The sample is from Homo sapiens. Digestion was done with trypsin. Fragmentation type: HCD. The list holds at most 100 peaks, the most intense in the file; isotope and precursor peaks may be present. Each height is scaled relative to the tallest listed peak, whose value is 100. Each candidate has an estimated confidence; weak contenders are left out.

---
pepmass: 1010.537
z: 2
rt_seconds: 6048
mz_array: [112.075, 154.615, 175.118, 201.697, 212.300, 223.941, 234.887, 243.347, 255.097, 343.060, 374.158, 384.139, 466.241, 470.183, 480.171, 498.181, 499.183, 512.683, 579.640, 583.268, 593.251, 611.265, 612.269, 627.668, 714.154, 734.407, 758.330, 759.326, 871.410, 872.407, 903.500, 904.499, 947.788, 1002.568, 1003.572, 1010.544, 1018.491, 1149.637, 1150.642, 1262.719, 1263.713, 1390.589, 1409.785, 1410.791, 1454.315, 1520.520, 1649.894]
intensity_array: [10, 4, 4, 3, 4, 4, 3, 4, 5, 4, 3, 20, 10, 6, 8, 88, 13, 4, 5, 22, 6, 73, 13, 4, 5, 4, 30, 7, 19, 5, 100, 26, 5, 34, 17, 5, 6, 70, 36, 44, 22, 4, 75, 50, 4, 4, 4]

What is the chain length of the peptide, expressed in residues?
Peptide length = 17 residues.

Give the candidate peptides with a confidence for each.
(+42.01)-PDENIFLFVPNLIGYAR
P(correct): 99%

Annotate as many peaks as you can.
m/z 903.500: y8
m/z 498.181: b4
m/z 1409.785: y12
m/z 611.265: b5
m/z 1149.637: y10
m/z 1410.791: y12 isotope
m/z 1262.719: y11
m/z 1150.642: y10 isotope
m/z 1002.568: y9
m/z 758.330: b6
m/z 904.499: y8 isotope
m/z 1263.713: y11 isotope
m/z 583.268: a5
m/z 384.139: b3
m/z 871.410: b7
m/z 1003.572: y9 isotope
m/z 612.269: b5 isotope
m/z 499.183: b4 isotope
m/z 112.075: a1
m/z 466.241: y4
m/z 480.171: b4-H2O
m/z 1018.491: b8
m/z 593.251: b5-H2O
m/z 470.183: a4
m/z 255.097: b2
m/z 872.407: b7 isotope
m/z 175.118: y1